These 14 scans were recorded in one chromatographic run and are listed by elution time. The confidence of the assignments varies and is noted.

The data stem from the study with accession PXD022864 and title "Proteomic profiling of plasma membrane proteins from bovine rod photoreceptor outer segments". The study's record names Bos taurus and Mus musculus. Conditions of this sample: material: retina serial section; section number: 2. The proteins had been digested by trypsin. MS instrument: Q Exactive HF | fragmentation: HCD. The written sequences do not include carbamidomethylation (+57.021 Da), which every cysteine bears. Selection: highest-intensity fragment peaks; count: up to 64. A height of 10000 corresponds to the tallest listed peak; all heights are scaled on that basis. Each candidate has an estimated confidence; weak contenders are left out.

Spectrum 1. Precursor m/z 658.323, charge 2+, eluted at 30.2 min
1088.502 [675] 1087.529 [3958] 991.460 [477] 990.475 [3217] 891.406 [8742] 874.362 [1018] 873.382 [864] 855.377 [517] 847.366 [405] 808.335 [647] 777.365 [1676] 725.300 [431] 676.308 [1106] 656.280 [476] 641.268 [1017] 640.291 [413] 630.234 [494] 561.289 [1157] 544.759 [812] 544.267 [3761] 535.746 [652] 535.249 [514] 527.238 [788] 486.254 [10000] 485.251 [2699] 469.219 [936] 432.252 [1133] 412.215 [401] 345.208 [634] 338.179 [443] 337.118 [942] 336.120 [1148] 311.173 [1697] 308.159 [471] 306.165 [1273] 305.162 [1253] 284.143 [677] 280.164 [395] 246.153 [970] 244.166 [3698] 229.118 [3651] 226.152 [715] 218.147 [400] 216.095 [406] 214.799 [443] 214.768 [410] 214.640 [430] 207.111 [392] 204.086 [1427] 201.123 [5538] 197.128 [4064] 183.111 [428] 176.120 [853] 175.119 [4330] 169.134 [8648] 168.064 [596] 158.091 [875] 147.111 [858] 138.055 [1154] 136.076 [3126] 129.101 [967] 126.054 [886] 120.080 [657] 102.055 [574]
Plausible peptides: {"VEPVNTDESTPK": "99%"}
Modified residues: none | Intensity explained: 52% | Organism: Mus musculus
Fragment ions:
mz,ion
102.055,imm E
129.101,y1-H2O
147.111,y1
169.134,PV-CO internal
197.128,PV internal
201.123,a2
229.118,b2
244.166,y2
308.159,b3-H2O
311.173,PVN internal
544.267,y10²⁺
561.289,y5
676.308,y6
777.365,y7
891.406,y8
990.475,y9
1087.529,y10

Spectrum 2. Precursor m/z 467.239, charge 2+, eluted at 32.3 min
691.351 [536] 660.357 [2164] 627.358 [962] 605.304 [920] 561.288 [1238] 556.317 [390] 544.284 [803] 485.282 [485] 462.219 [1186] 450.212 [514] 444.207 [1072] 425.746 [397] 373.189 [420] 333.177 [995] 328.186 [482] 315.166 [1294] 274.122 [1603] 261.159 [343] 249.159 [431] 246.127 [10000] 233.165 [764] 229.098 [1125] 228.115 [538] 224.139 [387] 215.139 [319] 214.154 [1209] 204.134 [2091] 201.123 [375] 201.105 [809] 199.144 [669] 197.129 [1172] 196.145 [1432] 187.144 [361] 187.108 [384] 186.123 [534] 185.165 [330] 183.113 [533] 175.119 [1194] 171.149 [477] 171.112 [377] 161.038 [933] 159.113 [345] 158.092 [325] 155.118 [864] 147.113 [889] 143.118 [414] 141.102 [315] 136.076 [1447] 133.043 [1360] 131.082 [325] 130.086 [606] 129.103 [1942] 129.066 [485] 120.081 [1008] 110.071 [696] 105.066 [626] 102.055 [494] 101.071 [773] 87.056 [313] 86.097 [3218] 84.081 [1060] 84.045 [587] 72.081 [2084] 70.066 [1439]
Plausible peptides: {"CIVVEEGK": "99%"}
Modified residues: only the fixed ones | Intensity explained: 58% | Organism: Mus musculus
Fragment ions:
mz,ion
72.081,imm V
84.045,imm E-H2O
84.081,imm K-NH3
86.097,imm L/I
102.055,imm E
129.103,y1-H2O
130.086,y1-NH3
133.043,a1
147.113,y1
171.149,VV-CO internal
186.123,y2-H2O
187.108,y2-NH3
199.144,VV internal
204.134,y2
246.127,a2
274.122,b2
315.166,y3-H2O
328.186,VVE internal
333.177,y3
373.189,b3
444.207,y4-H2O
462.219,y4
561.288,y5
660.357,y6

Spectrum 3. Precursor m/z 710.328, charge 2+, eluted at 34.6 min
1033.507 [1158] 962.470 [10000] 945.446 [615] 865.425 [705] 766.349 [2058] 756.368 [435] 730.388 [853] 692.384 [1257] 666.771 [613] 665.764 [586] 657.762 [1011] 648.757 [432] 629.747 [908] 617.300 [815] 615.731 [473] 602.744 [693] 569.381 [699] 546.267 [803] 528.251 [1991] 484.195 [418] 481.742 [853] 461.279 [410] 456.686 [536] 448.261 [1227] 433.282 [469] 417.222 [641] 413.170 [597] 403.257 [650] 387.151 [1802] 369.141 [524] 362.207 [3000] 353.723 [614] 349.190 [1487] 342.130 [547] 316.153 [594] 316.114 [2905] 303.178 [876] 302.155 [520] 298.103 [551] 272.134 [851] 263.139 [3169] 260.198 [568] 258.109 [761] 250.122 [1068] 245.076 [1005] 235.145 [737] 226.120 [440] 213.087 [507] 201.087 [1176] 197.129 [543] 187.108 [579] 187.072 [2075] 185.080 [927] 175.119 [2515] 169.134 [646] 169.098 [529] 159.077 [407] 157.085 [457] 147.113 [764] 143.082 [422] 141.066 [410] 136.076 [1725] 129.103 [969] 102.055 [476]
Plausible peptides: {"ADEAAPVGNYEQR": "99%"}
Modified residues: none | Intensity explained: 51% | Organism: Mus musculus
Fragment ions:
mz,ion
102.055,imm E
136.076,imm Y
143.082,AA internal
159.077,a2
169.098,AP internal
169.134,PV-CO internal
175.119,y1
187.072,b2
197.129,PV internal
201.087,EA internal
245.076,DE internal
258.109,EQ internal
298.103,b3-H2O
303.178,y2
316.114,b3
369.141,b4-H2O
387.151,b4
481.742,y8²⁺
617.300,y11²⁺
766.349,y6
865.425,y7
945.446,y8-NH3
962.470,y8
1033.507,y9

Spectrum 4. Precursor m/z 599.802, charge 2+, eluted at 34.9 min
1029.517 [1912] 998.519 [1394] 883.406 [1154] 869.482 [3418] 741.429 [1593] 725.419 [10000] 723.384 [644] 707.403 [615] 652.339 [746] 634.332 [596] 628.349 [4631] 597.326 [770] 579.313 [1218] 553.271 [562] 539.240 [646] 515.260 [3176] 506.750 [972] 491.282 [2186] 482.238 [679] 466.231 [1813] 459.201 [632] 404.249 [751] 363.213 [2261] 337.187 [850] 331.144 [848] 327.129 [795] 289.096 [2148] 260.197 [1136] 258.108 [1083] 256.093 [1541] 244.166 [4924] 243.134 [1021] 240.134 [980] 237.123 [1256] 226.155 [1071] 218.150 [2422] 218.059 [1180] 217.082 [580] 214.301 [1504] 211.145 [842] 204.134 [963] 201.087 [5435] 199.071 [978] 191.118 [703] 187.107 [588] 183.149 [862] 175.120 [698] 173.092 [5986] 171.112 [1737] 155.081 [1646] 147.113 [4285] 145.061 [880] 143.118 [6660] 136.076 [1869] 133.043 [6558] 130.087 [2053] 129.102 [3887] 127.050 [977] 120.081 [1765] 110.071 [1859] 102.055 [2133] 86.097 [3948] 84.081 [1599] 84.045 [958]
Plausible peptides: {"AEGSEPPAAELK": "90%"}
Modified residues: none | Intensity explained: 42% | Organism: Mus musculus
Fragment ions:
mz,ion
84.045,imm E-H2O
84.081,imm K-NH3
86.097,imm L/I
102.055,imm E
129.102,y1-H2O
130.087,y1-NH3
147.113,y1
173.092,a2
201.087,b2
240.134,PAA internal
258.108,b3
260.197,y2
327.129,b4-H2O
337.187,PPAA internal
363.213,y7²⁺
466.231,PPAAE internal
579.313,PPAAEL internal
707.403,y7-H2O
725.419,y7
998.519,y10

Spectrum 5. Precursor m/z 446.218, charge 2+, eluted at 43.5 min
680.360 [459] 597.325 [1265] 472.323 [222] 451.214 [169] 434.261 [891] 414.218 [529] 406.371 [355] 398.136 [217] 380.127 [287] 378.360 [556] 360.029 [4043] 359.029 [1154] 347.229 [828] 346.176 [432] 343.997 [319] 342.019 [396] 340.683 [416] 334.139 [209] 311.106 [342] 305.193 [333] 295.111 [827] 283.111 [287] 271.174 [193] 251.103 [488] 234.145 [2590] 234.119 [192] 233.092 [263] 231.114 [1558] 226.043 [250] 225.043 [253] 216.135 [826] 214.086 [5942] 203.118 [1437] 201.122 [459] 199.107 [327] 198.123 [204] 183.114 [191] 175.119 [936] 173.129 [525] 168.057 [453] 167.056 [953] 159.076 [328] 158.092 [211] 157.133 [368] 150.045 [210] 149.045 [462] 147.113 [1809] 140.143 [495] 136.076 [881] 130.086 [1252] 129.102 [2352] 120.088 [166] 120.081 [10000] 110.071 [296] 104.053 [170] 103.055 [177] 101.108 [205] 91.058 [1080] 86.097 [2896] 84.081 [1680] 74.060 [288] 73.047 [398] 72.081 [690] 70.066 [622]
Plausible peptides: {"FM[+15.9949]YSLSK": "99%"}
Modified residues: oxidation on M2 | Intensity explained: 57%
Fragment ions:
mz,ion
84.081,imm K-NH3
86.097,imm L/I
101.108,imm K
104.053,imm M
120.081,imm F
129.102,y1-H2O
130.086,y1-NH3
136.076,imm Y
147.113,y1
173.129,SL-CO internal
183.114,SL-H2O internal
201.122,SL internal
216.135,y2-H2O
231.114,b2-CH4SO
233.092,YS-H2O internal
234.145,y2
251.103,YS internal
283.111,M[+15.9949]Y-CO internal
295.111,b2
311.106,M[+15.9949]Y internal
347.229,y3
380.127,M[+15.9949]YS-H2O internal
398.136,M[+15.9949]YS internal
414.218,parent-CH4SO²⁺
434.261,y4
597.325,y5
680.360,y6-CH4SO

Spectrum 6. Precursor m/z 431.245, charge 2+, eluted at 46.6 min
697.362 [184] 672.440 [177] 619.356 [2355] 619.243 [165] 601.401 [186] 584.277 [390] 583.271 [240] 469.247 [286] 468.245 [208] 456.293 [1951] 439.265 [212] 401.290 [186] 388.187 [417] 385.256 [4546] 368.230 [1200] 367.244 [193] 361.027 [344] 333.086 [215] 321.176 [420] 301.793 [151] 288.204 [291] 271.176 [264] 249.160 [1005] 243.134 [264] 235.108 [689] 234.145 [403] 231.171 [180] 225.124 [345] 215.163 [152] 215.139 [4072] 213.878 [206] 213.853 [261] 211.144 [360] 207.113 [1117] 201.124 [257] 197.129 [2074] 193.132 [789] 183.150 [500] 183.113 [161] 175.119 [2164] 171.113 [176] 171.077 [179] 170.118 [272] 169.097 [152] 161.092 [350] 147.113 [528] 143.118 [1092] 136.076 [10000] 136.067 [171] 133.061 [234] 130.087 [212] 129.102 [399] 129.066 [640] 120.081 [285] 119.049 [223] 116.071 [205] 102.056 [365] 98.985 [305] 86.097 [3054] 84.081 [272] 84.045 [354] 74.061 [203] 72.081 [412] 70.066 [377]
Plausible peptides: {"EIYAPIR": "99%"}
Modified residues: none | Intensity explained: 70% | Organism: Mus musculus
Fragment ions:
mz,ion
70.066,imm P
84.045,imm E-H2O
86.097,imm L/I
102.056,a1
136.076,imm Y
169.097,AP internal
175.119,y1
183.150,PI-CO internal
207.113,YA-CO internal
211.144,PI internal
215.139,a2
225.124,b2-H2O
235.108,YA internal
243.134,b2
271.176,y2-NH3
288.204,y2
367.244,y3-H2O
368.230,y3-NH3
385.256,y3
388.187,b3-H2O
439.265,y4-NH3
456.293,y4
619.356,y5

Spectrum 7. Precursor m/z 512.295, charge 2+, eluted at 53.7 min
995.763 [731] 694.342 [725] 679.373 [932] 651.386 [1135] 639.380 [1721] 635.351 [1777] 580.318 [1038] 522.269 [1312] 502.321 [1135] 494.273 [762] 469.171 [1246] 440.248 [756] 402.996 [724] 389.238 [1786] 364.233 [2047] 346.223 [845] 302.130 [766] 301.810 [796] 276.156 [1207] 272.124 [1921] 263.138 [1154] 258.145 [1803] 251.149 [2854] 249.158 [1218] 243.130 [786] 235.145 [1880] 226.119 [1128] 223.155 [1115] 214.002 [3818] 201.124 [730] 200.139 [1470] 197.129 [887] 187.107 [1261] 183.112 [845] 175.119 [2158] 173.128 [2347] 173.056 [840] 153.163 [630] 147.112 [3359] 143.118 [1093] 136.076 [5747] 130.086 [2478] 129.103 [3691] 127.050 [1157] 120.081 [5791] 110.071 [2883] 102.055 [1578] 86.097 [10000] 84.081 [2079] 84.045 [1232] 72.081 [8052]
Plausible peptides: {"GDVLHIIEK": "99%"}
Modified residues: none | Intensity explained: 56% | Organism: Mus musculus
Fragment ions:
mz,ion
72.081,imm V
84.045,imm E-H2O
84.081,imm K-NH3
86.097,imm L/I
102.055,imm E
110.071,imm H
129.103,y1-H2O
130.086,y1-NH3
147.112,y1
173.056,b2
223.155,LH-CO internal
251.149,LH internal
258.145,y2-H2O
272.124,b3
276.156,y2
364.233,LHI internal
389.238,y3
494.273,a5
502.321,y4
522.269,b5
635.351,b6
639.380,y5

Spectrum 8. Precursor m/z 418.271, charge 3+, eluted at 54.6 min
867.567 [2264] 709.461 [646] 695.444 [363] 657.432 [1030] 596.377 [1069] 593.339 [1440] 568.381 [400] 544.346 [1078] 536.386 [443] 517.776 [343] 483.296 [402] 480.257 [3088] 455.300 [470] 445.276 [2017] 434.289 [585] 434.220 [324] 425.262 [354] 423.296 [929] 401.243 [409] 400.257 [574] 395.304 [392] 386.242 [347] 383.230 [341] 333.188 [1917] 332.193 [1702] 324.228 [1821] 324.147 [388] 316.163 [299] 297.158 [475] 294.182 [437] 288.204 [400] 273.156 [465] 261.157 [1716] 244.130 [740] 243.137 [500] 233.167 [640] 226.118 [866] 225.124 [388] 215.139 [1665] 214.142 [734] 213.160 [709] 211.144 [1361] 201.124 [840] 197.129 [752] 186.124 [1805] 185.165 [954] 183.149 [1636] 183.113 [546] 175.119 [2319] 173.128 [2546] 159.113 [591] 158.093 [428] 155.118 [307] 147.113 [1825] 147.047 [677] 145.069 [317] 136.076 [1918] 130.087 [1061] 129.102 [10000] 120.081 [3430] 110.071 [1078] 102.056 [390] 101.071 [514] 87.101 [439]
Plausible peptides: {"ISGKPILVLANK": "99%"}
Modified residues: none | Intensity explained: 49%
Fragment ions:
mz,ion
129.102,y1-H2O
130.087,y1-NH3
147.113,y1
173.128,a2
183.113,b2-H2O
201.124,b2
244.130,y2-NH3
261.157,y2
273.156,SGK internal
324.228,PIL internal
332.193,y3
386.242,b4
423.296,PILV internal
434.289,y8²⁺
445.276,y4
455.300,a5
483.296,b5
544.346,y5
568.381,a6
596.377,b6
657.432,y6
709.461,b7
867.567,y8

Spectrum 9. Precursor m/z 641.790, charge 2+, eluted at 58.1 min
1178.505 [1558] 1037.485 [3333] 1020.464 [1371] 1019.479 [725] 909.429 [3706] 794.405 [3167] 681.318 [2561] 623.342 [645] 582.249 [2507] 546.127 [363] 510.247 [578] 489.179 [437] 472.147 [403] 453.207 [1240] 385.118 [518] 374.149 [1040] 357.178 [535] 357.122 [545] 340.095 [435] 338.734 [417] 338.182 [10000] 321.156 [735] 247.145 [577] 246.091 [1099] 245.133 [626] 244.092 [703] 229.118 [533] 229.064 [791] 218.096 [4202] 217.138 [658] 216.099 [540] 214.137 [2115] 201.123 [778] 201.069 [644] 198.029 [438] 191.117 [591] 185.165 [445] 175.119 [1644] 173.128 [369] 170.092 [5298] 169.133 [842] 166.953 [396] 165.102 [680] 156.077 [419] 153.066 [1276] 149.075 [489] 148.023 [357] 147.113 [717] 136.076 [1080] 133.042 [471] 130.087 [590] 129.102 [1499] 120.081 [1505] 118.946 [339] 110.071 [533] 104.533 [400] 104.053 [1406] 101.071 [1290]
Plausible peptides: {"NMQDLVEDYR": "99%"}
Modified residues: none | Intensity explained: 64% | Organism: Bos taurus
Fragment ions:
mz,ion
101.071,imm Q
104.053,imm M
136.076,imm Y
175.119,y1
201.123,DL-CO internal
216.099,QD-CO internal
218.096,a2
229.064,b2-NH3
229.118,DL internal
244.092,QD internal
246.091,b2
321.156,y2-NH3
338.182,y2
357.122,b3-NH3
357.178,QDL internal
374.149,b3
453.207,y3
472.147,b4-NH3
489.179,b4
510.247,y8-H2O²⁺
582.249,y4
681.318,y5
794.405,y6
909.429,y7
1019.479,y8-H2O
1020.464,y8-NH3
1037.485,y8

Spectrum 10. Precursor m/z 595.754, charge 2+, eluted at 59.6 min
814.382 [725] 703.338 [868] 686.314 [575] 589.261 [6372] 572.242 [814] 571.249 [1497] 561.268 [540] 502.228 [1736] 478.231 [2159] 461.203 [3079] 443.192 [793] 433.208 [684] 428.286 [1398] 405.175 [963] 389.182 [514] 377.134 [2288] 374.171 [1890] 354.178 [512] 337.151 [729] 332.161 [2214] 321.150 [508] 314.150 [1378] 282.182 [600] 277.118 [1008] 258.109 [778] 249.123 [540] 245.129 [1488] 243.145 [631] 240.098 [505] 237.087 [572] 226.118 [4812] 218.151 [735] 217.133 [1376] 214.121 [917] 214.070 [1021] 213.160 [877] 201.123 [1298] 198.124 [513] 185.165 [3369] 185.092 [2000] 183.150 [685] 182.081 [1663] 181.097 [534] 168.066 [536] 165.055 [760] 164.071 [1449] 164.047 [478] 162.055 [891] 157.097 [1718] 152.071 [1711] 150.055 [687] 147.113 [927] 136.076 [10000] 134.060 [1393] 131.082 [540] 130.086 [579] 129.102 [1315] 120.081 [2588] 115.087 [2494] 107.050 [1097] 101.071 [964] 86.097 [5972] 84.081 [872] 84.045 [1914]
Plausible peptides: {"YSM[+15.9949]DSLSSER": "60%"}
Fragment ions:
mz,ion
84.045,imm E-H2O
86.097,imm L/I
136.076,imm Y
374.171,y3-NH3
461.203,y4-NH3
478.231,y4

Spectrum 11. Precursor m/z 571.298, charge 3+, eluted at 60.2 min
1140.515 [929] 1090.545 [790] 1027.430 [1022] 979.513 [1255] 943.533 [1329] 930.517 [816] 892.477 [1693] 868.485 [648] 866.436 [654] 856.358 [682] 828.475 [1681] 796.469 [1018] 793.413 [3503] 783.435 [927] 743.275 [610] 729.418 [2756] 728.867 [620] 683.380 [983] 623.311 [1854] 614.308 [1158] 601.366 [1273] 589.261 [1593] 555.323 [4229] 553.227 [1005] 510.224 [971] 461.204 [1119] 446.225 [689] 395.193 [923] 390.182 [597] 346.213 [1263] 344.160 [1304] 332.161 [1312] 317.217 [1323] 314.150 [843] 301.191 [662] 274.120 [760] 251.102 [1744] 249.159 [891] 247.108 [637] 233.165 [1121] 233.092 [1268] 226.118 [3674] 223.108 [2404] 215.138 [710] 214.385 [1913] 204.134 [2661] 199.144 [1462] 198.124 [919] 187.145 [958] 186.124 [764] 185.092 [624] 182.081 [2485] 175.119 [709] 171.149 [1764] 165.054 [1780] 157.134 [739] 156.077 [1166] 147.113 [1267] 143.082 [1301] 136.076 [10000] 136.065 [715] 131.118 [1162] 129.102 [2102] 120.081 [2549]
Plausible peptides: {"AAITQHCTDLGNLLGK": "90%"}
Modified residues: only the fixed ones | Intensity explained: 16% | Organism: Mus musculus
Fragment ions:
mz,ion
129.102,y1-H2O
143.082,b2
147.113,y1
186.124,y2-H2O
204.134,y2
301.191,y6²⁺
317.217,y3
601.366,y6
614.308,y11²⁺
728.867,y13²⁺
930.517,y9
1090.545,y10

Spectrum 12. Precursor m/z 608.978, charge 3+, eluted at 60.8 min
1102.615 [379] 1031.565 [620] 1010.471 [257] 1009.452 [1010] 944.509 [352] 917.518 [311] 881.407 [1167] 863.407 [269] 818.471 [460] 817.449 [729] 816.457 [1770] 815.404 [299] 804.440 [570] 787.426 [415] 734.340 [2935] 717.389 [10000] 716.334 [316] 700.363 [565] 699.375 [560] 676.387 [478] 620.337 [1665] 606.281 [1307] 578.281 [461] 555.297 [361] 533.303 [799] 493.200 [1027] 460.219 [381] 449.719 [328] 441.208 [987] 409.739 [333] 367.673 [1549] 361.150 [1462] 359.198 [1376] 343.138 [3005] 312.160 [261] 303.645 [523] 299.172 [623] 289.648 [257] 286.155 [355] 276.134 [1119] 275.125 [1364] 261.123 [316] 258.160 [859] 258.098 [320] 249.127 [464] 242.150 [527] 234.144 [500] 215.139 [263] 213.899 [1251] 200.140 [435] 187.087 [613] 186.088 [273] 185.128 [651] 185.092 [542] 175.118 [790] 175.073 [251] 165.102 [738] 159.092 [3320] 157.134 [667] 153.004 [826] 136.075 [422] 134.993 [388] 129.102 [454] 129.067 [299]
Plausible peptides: {"HHSMLQFQVPSSSLAR": "99%"}
Modified residues: none | Intensity explained: 57% | Organism: Mus musculus
Fragment ions:
mz,ion
157.134,LA-CO internal
175.073,SS internal
175.118,y1
185.092,PS internal
185.128,LA internal
242.150,LQ internal
275.125,b2
276.134,QF internal
303.645,b5²⁺
359.198,y7²⁺
367.673,b6²⁺
441.208,b7²⁺
460.219,SMLQ internal
493.200,b4
533.303,y5
606.281,b5
620.337,y6
699.375,y7-H2O
700.363,y7-NH3
716.334,b6-H2O
717.389,y7
734.340,b6
816.457,y8
881.407,b7
944.509,y9

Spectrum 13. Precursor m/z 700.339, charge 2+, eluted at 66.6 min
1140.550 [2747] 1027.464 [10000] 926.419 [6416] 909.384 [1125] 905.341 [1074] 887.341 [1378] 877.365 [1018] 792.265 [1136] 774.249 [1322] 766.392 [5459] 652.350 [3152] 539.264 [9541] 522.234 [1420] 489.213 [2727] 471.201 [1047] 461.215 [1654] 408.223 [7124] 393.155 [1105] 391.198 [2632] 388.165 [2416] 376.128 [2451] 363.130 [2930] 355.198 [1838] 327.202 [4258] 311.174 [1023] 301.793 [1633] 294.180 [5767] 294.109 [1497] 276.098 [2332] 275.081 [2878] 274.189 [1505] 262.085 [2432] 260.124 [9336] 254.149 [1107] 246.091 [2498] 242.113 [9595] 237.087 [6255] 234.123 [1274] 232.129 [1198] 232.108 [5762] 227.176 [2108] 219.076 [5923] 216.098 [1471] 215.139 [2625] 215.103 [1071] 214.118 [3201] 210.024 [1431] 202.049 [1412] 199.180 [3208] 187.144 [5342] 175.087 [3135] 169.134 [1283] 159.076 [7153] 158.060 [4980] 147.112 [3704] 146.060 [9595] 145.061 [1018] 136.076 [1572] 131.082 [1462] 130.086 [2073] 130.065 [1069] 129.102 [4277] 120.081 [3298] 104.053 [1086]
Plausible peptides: {"TGTLTCNIMNFK": "99%"}
Modified residues: only the fixed ones | Intensity explained: 61%
Fragment ions:
mz,ion
104.053,imm M
120.081,imm F
129.102,y1-H2O
130.086,y1-NH3
131.082,a2
147.112,y1
159.076,b2
187.144,TL-CO internal
215.139,TL internal
232.129,a3
242.113,b3-H2O
246.091,MN internal
260.124,b3
262.085,TC internal
275.081,CN internal
294.180,y2
355.198,b4-H2O
376.128,TCN internal
388.165,CNI internal
391.198,y3-NH3
393.155,MNF internal
408.223,y3
489.213,LTCN internal
522.234,y4-NH3
539.264,y4
652.350,y5
766.392,y6
909.384,y7-NH3
926.419,y7
1027.464,y8
1140.550,y9

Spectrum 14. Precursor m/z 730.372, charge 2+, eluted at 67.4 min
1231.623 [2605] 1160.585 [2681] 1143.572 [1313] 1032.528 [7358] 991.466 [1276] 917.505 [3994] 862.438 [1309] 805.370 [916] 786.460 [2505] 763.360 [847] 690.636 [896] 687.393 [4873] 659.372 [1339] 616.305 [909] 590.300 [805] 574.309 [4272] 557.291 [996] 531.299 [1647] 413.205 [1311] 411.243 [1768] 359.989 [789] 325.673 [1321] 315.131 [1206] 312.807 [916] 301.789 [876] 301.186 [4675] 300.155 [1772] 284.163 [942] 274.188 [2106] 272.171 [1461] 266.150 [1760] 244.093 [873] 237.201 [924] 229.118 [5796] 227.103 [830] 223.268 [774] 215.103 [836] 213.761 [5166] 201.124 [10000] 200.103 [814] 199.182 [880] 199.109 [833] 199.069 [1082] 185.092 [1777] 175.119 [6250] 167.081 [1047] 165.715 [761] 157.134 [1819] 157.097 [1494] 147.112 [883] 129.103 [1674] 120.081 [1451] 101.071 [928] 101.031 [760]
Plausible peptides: {"DIAQDMVLYHVR": "99%"}
Modified residues: none | Intensity explained: 55%
Fragment ions:
mz,ion
101.071,imm Q
175.119,y1
200.103,AQ internal
201.124,a2
229.118,b2
244.093,QD internal
274.188,y2
300.155,b3
315.131,AQD internal
411.243,y3
574.309,y4
687.393,y5
786.460,y6
917.505,y7
1032.528,y8
1160.585,y9
1231.623,y10